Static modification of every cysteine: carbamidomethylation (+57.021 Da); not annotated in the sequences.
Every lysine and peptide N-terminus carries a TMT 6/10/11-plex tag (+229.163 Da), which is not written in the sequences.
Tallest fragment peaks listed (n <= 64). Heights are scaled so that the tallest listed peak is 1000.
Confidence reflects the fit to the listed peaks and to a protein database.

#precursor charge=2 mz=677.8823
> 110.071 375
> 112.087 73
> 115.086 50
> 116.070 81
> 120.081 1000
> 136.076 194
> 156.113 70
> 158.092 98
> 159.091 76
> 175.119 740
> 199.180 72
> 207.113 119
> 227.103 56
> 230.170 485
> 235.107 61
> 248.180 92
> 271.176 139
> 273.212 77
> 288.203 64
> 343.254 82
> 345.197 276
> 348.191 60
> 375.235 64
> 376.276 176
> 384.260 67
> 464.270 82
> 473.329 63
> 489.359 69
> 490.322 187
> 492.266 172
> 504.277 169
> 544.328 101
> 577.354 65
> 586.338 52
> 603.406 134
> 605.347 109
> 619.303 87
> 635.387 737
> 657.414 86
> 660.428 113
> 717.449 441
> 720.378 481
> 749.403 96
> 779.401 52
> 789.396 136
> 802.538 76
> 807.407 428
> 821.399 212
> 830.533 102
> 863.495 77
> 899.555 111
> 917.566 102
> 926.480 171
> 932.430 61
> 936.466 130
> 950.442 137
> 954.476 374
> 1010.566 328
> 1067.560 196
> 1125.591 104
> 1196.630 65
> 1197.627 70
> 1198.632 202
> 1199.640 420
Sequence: DFIDSFLIR
Reliability: 99%
Other candidates: none
PTMs: only the fixed ones
Molecular formula: C61[13C]4H100N13[15N]O17
Backbone bonds with an ion: 8 of 8
Precursor neutral mass: 1353.750 Da
Peak assignments:
| m/z | ion |
|---|---|
| 120.081 | immonium F |
| 175.119 | y1 |
| 635.387 | y5 |
| 230.170 | intact tag |
| 720.378 | b4 |
| 807.407 | b5 |
| 954.476 | b6 |
| 1010.566 | y8 |
| 345.197 | b1 |
| 1067.560 | b7 |
| 492.266 | b2 |
| 926.480 | a6 |
| 271.176 | y2-NH3 |
| 789.396 | b5-H2O |
| 936.466 | b6-H2O |
| 207.113 | internal-SF-CO |
| 605.347 | b3 |
| 158.092 | y1-NH3 |
| 464.270 | a2 |
| 863.495 | y7 |
| 112.087 | immonium R-NH3 |
| 384.260 | y3-NH3 |
| 577.354 | a3 |
| 288.203 | y2 |
| 235.107 | internal-SF |
| 348.191 | internal-SFL |

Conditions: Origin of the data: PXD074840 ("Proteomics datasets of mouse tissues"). Biological source: Mus musculus. Conditions of this sample: strain: C57BL/6N; sex: male and female mixed in TMT set. The sample was digested using trypsin. Instrument: Orbitrap Exploris 240, HCD.